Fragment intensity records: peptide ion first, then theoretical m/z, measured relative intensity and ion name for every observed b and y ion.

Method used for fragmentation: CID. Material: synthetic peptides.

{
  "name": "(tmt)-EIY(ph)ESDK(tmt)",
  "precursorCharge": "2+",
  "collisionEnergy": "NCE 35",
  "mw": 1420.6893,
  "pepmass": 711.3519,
  "mz_array": [359.2128, 376.2757, 472.2969, 491.3027, 532.2491, 578.3347, 715.3265, 844.3691, 931.4011, 950.4070, 1046.4281, 1063.4910],
  "intensity_array": [27, 100, 17, 8, 2, 21, 2, 14, 6, 22, 91, 29],
  "annotation": ["b1", "y1", "b2", "y2", "y6++", "y3", "b3", "b4", "b5", "y5", "b6", "y6"]
}

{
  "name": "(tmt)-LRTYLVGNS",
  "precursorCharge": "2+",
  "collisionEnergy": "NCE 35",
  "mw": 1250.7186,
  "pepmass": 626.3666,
  "mz_array": [343.2543, 376.1827, 382.2368, 438.7789, 455.2431, 488.3131, 499.3554, 516.8238, 573.8453, 600.4031, 763.4664, 876.5505, 909.4789, 975.6189, 1032.6404],
  "intensity_array": [3, 2, 4, 12, 3, 24, 4, 11, 100, 4, 3, 11, 3, 14, 7],
  "annotation": ["b1", "y4", "b4++", "b5++", "y8++", "b6++", "b2", "b7++", "b8++", "b3", "b4", "b5", "y8", "b6", "b7"]
}

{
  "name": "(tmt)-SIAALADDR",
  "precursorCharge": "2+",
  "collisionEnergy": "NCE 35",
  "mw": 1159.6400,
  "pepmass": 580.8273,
  "mz_array": [175.1190, 290.1459, 317.2022, 405.1729, 430.2863, 501.3234, 589.2940, 660.3311, 685.4446, 731.3682, 756.4817, 844.4523, 871.5087, 986.5356],
  "intensity_array": [14, 65, 5, 1, 6, 8, 1, 3, 15, 6, 9, 5, 100, 20],
  "annotation": ["y1", "y2", "b1", "y3", "b2", "b3", "y5", "y6", "b5", "y7", "b6", "y8", "b7", "b8"]
}

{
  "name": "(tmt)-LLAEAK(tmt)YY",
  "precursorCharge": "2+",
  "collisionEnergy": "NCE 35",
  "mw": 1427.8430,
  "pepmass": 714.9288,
  "mz_array": [343.2543, 345.1445, 456.3383, 527.3754, 542.8602, 543.8053, 624.3918, 656.4180, 702.4024, 727.4551, 773.4395, 902.4821, 973.5192, 1086.6033],
  "intensity_array": [56, 3, 43, 24, 100, 33, 73, 35, 14, 10, 28, 17, 26, 19],
  "annotation": ["b1", "y2", "b2", "b3", "b6++", "y7++", "b7++", "b4", "y3", "b5", "y4", "y5", "y6", "y7"]
}